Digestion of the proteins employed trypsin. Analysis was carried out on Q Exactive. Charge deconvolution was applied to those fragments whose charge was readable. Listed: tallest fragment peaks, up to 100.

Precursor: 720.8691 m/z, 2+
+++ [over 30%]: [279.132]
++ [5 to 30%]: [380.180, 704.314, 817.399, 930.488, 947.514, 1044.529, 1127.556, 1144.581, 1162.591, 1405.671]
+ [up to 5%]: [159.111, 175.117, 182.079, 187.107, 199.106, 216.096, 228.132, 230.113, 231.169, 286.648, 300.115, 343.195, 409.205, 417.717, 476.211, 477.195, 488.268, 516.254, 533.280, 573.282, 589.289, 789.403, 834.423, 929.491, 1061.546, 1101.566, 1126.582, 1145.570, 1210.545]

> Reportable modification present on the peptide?
No, nothing to report.

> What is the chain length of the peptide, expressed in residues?
Peptide length = 13 residues.

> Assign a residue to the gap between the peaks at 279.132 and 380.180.
That is a gap of 101.048, so it matches threonine (T) (residue mass 101.048).

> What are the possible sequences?
QGPLHGMLINTPY
How sure: 99%

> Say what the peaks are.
[(182.079, "y1"), (199.106, "internal TP"), (216.096, "internal NT"), (228.132, "internal IN"), (279.132, "y2"), (286.648, "b6-H2O(2+)"), (380.180, "y3"), (409.205, "b8-NH3(2+)"), (417.717, "b8(2+)"), (476.211, "y4-H2O"), (477.195, "y4-NH3"), (516.254, "b5-NH3"), (533.280, "b5"), (573.282, "b6-NH3"), (589.289, "y5-H2O"), (704.314, "b7-NH3"), (817.399, "b8-NH3"), (834.423, "b8"), (929.491, "b9-H2O"), (930.488, "b9-NH3"), (947.514, "b9"), (1044.529, "b10-NH3"), (1061.546, "b10"), (1144.581, "b11-H2O"), (1145.570, "b11-NH3"), (1162.591, "b11")]

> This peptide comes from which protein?
Acetyl-CoA carboxylase 1 (ACACA, Q13085), residues 1565 to 1577.

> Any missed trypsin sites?
The peptide contains none.